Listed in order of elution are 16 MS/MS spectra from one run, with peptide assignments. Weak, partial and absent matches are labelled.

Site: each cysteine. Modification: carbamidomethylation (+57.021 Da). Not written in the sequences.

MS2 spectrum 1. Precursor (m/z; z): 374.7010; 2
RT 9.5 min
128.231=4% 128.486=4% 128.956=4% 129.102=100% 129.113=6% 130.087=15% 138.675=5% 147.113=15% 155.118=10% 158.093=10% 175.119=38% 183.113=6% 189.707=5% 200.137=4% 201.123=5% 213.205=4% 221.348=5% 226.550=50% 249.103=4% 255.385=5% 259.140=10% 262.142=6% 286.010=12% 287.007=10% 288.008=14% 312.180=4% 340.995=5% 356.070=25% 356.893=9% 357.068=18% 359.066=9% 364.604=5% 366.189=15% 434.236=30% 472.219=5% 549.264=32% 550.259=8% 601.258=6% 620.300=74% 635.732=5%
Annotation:
R immonium: 129.113
y1-17: 158.093
y1: 175.119
b2-17: 183.113
b2: 200.137
y2-17: 259.140
precursor-17^2: 366.189
y4: 434.236
y5: 549.264
y6: 620.300
Leading candidate: KADGTTR
Conf.: more likely than not

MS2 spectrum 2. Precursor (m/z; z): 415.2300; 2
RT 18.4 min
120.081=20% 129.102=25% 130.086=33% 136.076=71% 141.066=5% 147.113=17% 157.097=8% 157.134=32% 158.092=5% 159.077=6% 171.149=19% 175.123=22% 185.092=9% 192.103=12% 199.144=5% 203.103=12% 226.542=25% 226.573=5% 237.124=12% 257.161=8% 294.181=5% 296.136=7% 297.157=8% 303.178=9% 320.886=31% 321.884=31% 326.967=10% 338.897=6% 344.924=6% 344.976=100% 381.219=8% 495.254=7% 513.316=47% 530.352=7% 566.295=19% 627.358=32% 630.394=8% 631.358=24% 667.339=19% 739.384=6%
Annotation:
y1-17: 158.092
b2-18: 185.092
b2: 203.103
y4^2: 257.161
y2: 303.178
y4: 513.316
y5: 627.358
Leading candidate: TTNPLQR
Conf.: less likely

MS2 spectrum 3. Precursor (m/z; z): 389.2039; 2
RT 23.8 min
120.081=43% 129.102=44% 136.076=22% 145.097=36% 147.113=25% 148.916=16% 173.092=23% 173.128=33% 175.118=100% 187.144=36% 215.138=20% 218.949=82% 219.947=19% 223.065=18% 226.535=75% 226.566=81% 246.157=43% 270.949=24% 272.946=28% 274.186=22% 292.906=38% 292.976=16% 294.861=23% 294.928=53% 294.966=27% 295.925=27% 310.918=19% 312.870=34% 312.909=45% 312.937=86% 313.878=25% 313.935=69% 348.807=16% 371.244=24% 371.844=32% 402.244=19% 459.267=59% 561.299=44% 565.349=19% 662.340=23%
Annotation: no ion series assigned
Leading candidate: unknown

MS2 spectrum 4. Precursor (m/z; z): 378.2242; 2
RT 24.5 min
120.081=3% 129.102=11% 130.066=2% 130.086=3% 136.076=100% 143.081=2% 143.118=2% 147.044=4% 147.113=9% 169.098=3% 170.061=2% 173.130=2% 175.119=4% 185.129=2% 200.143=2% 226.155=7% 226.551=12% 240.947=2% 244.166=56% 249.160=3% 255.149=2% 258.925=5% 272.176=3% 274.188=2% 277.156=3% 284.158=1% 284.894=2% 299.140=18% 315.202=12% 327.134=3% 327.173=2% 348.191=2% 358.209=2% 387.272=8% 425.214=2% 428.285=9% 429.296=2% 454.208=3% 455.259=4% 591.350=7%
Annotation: no ion series assigned
Leading candidate: no confident match

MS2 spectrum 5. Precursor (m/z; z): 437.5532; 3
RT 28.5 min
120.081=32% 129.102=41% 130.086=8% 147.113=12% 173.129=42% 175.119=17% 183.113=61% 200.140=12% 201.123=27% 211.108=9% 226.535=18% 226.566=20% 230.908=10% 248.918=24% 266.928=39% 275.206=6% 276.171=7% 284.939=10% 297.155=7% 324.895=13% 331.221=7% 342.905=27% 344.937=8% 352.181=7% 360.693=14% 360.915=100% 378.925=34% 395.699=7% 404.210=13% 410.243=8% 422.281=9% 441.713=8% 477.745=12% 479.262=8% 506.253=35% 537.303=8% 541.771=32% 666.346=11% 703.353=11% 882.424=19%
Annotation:
F immonium: 120.081
y1: 175.119
a2: 201.123
b2-18: 211.108
y2: 331.221
y5-17^2: 352.181
y5^2: 360.693
y6-17^2: 395.699
y6^2: 404.210
y7^2: 477.745
y8^2: 506.253
y9^2: 541.771
y5-17: 703.353
Leading candidate: EVAGFSPYERR
Conf.: almost certain

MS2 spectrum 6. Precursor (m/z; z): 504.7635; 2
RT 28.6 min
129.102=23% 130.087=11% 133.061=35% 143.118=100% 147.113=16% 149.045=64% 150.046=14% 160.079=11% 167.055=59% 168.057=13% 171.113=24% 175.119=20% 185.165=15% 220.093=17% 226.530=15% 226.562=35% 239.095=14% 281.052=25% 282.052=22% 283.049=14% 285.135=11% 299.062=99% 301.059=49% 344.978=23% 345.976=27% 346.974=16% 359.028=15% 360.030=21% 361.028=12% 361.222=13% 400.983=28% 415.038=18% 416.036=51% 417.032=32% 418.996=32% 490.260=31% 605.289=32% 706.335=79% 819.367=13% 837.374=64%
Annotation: no ion series assigned
Leading candidate: unidentified
A peptide near this m/z would explain some peaks: GLMTDESVR/2 at m/z 504.24, with b2 171.113, y1 175.119, y3 361.222, y4 490.260, y5 605.289, y6 706.335, y7 837.374

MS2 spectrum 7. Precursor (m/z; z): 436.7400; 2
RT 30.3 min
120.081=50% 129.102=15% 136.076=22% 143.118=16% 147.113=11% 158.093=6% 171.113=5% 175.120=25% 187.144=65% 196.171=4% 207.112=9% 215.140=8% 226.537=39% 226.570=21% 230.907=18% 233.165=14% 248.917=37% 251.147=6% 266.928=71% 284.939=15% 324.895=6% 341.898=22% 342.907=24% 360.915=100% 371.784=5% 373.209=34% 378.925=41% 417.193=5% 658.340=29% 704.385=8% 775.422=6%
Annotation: no ion series assigned
Leading candidate: no reliable match

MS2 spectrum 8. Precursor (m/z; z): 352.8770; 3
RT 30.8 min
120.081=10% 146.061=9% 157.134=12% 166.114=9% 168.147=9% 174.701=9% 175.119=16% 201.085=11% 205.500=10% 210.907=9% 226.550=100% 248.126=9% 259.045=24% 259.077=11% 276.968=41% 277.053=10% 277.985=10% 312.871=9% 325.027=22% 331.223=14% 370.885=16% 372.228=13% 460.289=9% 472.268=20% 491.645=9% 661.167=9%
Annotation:
a2: 157.134
y2^2: 166.114
y1: 175.119
y2: 331.223
y6^2: 372.228
y8^2: 472.268
Leading candidate: LAEALLDRR
Conf.: more likely than not

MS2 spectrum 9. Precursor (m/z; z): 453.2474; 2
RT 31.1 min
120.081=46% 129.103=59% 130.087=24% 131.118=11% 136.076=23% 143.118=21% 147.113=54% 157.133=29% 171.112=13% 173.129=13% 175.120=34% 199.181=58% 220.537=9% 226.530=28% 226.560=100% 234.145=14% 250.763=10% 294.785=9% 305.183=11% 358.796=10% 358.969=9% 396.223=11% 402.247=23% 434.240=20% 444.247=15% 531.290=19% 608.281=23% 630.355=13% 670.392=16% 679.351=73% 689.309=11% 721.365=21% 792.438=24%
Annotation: no ion series assigned
Leading candidate: no peptide assigned

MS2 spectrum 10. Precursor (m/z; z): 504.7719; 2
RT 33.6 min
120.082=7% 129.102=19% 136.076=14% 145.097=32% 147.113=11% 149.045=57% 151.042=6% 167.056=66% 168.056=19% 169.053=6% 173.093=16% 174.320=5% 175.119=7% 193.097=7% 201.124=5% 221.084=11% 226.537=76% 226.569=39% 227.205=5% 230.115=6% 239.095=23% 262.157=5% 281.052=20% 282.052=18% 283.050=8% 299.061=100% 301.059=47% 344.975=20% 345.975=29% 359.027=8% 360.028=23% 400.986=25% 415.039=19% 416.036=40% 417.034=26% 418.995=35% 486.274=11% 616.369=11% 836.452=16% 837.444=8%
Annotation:
y1-18: 129.102
Y immonium: 136.076
a2: 145.097
y1: 147.113
b2: 173.093
b3: 230.115
y6: 616.369
y8: 836.452
Leading candidate: TAGYGVAELK
Conf.: more likely than not

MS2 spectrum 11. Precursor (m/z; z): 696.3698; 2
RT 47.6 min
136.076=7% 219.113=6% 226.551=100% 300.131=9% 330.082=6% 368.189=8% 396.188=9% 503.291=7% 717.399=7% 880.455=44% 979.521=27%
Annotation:
Y immonium: 136.076
b4: 300.131
b5-17: 396.188
y5: 503.291
y7: 717.399
y8: 880.455
y9: 979.521
Leading candidate: AGGNLVYVDSAAVR
Conf.: highly likely

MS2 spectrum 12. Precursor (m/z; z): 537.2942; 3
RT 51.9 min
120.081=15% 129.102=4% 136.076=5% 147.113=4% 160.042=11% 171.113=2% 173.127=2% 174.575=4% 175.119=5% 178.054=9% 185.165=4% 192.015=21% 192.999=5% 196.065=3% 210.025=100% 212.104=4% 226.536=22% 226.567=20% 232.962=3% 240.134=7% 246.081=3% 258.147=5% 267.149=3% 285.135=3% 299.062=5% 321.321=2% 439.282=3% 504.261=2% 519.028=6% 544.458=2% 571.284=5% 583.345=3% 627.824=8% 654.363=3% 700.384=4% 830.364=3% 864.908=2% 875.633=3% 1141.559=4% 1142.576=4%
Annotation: no ion series assigned
Leading candidate: unknown

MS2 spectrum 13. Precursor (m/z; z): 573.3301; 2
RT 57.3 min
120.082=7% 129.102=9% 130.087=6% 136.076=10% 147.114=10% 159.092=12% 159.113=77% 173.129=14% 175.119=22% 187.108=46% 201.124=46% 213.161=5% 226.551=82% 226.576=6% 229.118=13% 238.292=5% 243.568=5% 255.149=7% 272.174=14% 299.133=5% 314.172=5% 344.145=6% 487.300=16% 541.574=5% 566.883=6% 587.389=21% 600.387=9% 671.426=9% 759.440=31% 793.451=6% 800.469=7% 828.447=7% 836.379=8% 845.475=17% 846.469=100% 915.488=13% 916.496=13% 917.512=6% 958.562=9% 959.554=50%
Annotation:
a2: 159.113
internal-IS-28: 173.129
y1: 175.119
b2: 187.108
internal-IS: 201.124
internal-VI: 213.161
y5: 587.389
y7: 759.440
y8: 846.469
y9: 959.554
Leading candidate: SVISGDSLVLR
Conf.: highly likely
Likely interfering peptide: DLDEAIALQR/2 at m/z 572.30, with b2 229.118, b3 344.145, y4 487.300, y5 600.387, y6 671.426, y7 800.469, y8 915.488

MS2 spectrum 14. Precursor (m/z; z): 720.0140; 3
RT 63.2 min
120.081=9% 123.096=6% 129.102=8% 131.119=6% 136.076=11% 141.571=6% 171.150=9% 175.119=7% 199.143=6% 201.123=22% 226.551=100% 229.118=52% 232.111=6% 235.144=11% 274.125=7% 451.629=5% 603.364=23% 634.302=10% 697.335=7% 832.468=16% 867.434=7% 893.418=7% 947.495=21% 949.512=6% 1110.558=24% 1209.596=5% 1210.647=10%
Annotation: no ion series assigned
Leading candidate: none found

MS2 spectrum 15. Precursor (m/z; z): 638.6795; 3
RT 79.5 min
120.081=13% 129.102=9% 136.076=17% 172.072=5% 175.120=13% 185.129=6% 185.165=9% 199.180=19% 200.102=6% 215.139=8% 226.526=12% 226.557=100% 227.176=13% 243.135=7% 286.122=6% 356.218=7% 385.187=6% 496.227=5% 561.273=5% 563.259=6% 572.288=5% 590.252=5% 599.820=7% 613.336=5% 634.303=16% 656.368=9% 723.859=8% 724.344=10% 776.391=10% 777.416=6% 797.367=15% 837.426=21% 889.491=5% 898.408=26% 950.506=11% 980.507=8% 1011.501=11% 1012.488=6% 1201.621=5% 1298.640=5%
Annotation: no ion series assigned
Leading candidate: no reliable match

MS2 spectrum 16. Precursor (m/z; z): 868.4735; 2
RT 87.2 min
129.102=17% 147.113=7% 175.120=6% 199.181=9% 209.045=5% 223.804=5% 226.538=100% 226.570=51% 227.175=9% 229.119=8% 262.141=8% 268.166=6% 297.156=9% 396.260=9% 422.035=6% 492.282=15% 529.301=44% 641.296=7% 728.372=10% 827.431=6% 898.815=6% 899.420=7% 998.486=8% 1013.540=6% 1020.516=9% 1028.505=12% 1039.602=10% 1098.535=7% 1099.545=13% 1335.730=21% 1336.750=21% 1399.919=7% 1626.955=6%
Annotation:
y1: 175.120
b2: 229.119
y6: 728.372
y7: 827.431
y9: 1039.602
y12: 1335.730
Leading candidate: LDATPAQVLVAYGVYR
Conf.: highly likely

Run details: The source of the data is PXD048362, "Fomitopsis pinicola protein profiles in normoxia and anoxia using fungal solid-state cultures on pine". The sample derives from Fomitopsis pinicola. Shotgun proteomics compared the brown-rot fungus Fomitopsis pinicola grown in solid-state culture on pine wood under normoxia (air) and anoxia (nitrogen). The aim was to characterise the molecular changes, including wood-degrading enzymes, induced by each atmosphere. The enzyme used for digestion was trypsin. The instrument was Orbitrap Exploris 480.